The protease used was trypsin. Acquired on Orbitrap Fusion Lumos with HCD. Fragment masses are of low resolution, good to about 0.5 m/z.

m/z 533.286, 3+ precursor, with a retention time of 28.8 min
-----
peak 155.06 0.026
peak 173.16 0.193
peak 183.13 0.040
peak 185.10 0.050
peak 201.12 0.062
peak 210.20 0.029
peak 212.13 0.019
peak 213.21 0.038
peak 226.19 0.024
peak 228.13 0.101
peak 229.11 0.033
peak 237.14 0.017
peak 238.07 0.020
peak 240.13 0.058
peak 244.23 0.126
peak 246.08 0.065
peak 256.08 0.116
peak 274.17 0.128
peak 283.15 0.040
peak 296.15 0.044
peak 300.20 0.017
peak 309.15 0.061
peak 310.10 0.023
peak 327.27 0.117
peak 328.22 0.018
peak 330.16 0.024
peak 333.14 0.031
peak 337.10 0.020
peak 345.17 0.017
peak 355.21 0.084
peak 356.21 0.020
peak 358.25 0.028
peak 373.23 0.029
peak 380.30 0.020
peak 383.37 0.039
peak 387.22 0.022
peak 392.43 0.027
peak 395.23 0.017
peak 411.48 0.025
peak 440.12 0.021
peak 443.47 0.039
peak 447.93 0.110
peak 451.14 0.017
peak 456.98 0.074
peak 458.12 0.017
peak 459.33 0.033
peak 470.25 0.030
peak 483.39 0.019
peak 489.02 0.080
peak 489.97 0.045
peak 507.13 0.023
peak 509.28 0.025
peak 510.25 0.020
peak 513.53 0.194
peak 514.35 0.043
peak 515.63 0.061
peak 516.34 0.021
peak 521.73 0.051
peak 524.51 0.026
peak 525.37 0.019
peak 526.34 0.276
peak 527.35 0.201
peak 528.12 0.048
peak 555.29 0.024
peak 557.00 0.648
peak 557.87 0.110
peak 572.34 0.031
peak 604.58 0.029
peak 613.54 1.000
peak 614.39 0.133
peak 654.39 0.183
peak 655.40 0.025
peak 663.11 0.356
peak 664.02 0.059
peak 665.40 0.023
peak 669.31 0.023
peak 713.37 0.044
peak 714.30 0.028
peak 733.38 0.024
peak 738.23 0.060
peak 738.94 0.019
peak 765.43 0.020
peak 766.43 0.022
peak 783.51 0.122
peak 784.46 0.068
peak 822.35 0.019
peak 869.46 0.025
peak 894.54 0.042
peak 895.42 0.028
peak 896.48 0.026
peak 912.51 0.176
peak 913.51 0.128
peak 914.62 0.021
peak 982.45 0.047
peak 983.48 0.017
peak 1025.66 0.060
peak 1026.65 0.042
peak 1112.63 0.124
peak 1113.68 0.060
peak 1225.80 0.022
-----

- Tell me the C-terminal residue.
  K, that is, lysine.

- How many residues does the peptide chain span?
  Residues: 15.

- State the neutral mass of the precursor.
  1596.836 Da, from (m/z − 1.00728) × 3.

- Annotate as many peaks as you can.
  244.23 (y2 +PK), 358.25 (y3 +N), 526.34 (y5 +PA), 654.39 (y6 +K), 783.51 (y7 +E), 392.43 (y7++), 912.51 (y8 +E), 456.98 (y8++), 1025.66 (y9 +I), 513.53 (y9++), 1112.63 (y10 +S), 557.00 (y10++), 1225.80 (y11 +L), 613.54 (y11++), 663.11 (y12++ +V), 173.16 (b2 +DG), 274.17 (b3 +T), 373.23 (b4 +V), 226.19 (y2-H2O), 509.28 (y5-NH3), 894.54 (y8-H2O), 447.93 (y8-H2O++), 155.06 (b2-H2O), 355.21 (b4-H2O), 555.29 (b6-H2O), 256.08 (b3-H2O or y7-H2O+++), 356.21 (b4-H2O iso1), 655.40 (y6 iso1), 784.46 (y7 iso1), 895.42 (y8-H2O iso1), 913.51 (y8 iso1), 1026.65 (y9 iso1), 1113.68 (y10 iso1)

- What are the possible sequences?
  DGTVLSIEEKPANPK
How sure: 99%
Other contenders: none in contention

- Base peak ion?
  m/z 613.54 is assigned as y11++, that is, the last 11 residues (LSIEEKPANPK), charge 2+.

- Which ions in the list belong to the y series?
  y2, y3, y5, y6, y7, y8, y9, y10, y11 and y12.

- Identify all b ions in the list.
  b2, b3 and b4.